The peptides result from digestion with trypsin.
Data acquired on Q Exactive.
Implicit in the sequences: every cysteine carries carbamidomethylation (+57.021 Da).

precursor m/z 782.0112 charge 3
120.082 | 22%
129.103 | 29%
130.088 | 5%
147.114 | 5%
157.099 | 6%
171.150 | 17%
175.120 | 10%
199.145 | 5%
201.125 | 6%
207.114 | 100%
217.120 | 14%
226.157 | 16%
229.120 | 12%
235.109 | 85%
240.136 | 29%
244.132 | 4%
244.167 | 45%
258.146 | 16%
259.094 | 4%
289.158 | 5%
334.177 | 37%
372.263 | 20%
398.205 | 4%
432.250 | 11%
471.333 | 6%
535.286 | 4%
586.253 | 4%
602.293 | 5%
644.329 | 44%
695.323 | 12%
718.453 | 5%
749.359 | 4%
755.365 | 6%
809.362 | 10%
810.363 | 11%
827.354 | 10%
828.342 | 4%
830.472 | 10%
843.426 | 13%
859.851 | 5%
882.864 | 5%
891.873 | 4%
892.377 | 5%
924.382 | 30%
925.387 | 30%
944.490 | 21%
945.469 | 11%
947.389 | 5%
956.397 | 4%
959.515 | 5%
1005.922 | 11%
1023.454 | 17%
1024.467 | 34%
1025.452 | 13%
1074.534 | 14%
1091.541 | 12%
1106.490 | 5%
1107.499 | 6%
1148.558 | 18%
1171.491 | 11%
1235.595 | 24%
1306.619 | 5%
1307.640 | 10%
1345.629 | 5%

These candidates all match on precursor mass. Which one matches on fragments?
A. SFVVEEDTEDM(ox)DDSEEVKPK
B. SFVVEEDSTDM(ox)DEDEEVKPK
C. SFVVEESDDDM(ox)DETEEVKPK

SFVVEESDDDM(ox)DETEEVKPK, choice C. Looking at matched b and y ions, we get 10 for A, 10 for B and 13 for C.

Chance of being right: 0.99
Ions assigned: 207.114 -> a2 | 235.109 -> b2 | 244.167 -> y2 | 334.177 -> b3 | 129.103 -> y1-H2O | 120.082 -> imm(F) | 372.263 -> y3 | 171.150 -> int. VV-CO | 226.157 -> y2-H2O | 1074.534 -> y9 | 229.120 -> int. VE | 1005.922 -> y17++ | 827.354 -> y14++ | 830.472 -> y7 | 201.125 -> int. VE-CO | 471.333 -> y4 | 147.114 -> y1 | 892.377 -> y15++ 13C | 947.389 -> y16-H2O++ | 882.864 -> y15-H2O++ | 199.145 -> int. VV | 959.515 -> y8 | 130.088 -> y1-NH3 | 602.293 -> y10-H2O++ | 956.397 -> y16++ | 259.094 -> int. EE | 891.873 -> y15++